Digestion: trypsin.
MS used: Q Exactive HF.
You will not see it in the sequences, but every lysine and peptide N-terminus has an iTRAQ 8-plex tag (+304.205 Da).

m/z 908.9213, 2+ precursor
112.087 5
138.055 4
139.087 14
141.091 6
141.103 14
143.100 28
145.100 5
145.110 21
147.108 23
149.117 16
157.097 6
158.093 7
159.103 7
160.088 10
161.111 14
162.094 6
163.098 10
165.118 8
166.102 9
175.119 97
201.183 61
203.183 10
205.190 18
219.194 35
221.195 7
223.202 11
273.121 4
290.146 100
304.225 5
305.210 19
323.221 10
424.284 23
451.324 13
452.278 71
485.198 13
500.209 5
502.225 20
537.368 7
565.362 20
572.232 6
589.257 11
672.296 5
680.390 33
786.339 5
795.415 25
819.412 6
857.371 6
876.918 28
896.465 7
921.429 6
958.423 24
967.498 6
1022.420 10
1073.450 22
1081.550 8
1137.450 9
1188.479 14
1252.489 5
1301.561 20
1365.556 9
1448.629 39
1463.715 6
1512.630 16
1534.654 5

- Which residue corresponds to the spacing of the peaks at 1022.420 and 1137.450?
  A residue mass of 115.027, that of aspartate (D), matches the observed gap of 115.030.

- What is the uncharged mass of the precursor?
  The m/z less the proton mass (1.00728), all multiplied by 2, is 1815.828 Da.

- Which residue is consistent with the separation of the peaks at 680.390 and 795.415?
  Subtraction gives 115.025, which matches the residue mass of aspartate (D) (115.027).

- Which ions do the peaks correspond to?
  112.087 -> Imm-R-NH3, 158.093 -> y1-NH3+, 175.119 -> y1+, 273.121 -> y2-NH3+, 290.146 -> y2+, 305.210 -> cleaved tag, 424.284 -> a1+, 452.278 -> b1+, 485.198 -> y4-NH3+, 502.225 -> y4+, 537.368 -> a2+, 565.362 -> b2+, 572.232 -> y5-NH3+, 589.257 -> y5+, 672.296 -> y6-CH4SO+, 680.390 -> b3+, 786.339 -> y7-CH4SO+, 795.415 -> b4+, 857.371 -> y8-CH4SO+, 876.918 -> parent-CH4SO++, 896.465 -> b5+, 958.423 -> y9-CH4SO+, 967.498 -> b6+, 1022.420 -> y9+, 1073.450 -> y10-CH4SO+, 1081.550 -> b7+, 1137.450 -> y10+, 1188.479 -> y11-CH4SO+, 1301.561 -> y12-CH4SO+, 1365.556 -> y12+

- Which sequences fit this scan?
  FLDDTANM(ox)SPDDR
Confidence: confident

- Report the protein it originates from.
  Ubiquitin carboxyl-terminal hydrolase (A0A3Q1EFY5), residues 114 to 126; it is shared, with other genes numbering 4.